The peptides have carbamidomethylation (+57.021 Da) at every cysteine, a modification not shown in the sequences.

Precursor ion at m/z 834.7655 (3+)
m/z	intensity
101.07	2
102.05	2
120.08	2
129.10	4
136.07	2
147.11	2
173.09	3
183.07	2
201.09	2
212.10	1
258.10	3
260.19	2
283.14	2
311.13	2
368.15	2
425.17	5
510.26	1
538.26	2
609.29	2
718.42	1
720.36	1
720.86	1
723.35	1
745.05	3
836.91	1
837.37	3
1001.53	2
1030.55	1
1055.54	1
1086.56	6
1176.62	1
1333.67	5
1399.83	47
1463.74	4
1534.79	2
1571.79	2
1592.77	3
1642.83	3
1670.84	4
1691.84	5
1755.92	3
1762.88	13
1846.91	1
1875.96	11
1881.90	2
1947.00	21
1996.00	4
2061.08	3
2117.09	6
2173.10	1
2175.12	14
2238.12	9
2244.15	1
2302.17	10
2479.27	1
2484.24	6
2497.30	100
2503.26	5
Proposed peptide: EAGAGGLAIAVEGPSKAEISFEDRK (strong, 90%)
Modifications: none
Chemical formula: C108H176N30O38
Precursor error: -0.6 ppm
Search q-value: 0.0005
Interpreted peaks: y1 = 147.11 | y13 = 1463.74 | y14 = 1592.77 | y15 = 1691.84 | y16 = 1762.88 | y17 = 1875.96 | y18 = 1947.00 | y19++ = 1030.55 | y20 = 2117.09 | y23 = 2302.17 | b2 = 201.09 | b3 = 258.10 | y1-H2O = 129.10 | b2-H2O = 183.07 | b4-H2O = 311.13 | b5-H2O = 368.15 | b6-H2O = 425.17 | b7-H2O = 538.26 | b8-H2O = 609.29 | a1 = 102.05 | a2 = 173.09 | imm. F = 120.08

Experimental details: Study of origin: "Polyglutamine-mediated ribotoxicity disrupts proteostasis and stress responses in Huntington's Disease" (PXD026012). The study's record names Homo sapiens and Mus musculus. The sample was digested using trypsin. Fragment m/z values are singly charged equivalents where a charge could be assigned, and as recorded otherwise.